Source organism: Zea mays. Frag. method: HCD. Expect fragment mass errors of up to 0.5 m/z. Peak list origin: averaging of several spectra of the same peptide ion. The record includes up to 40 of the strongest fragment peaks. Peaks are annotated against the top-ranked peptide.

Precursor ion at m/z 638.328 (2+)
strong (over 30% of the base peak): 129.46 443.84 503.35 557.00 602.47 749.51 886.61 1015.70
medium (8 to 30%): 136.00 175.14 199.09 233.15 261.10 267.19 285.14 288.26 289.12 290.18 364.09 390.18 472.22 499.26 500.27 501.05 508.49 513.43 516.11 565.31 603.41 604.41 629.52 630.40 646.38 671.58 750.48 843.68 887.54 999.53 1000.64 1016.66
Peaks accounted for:
mz,ion
175.14,y(1) +R
503.35,y(4) +INT
602.47,y(5) +V
749.51,y(6) +F
886.61,y(7) +H
1015.70,y(8) +E
508.49,y(8)²⁺
557.00,y(9)²⁺ +P
261.10,b(2) +YP
1000.64,b(8)
233.15,a(2)
499.26,a(4)
646.38,a(5)
390.18,b(3) or y(3)
443.84,y(7)²⁺ or b(7)²⁺
629.52,prec-H2O²⁺
603.41,y(5) iso1
750.48,y(6) iso1
887.54,y(7) iso1
1016.66,y(8) iso1
Suggested sequence: YPEHFVINTR - near certain
Elemental formula: C59H86N16O16; Monoisotopic mass: 1274.6408 Da; Cleavages seen: 8 of 9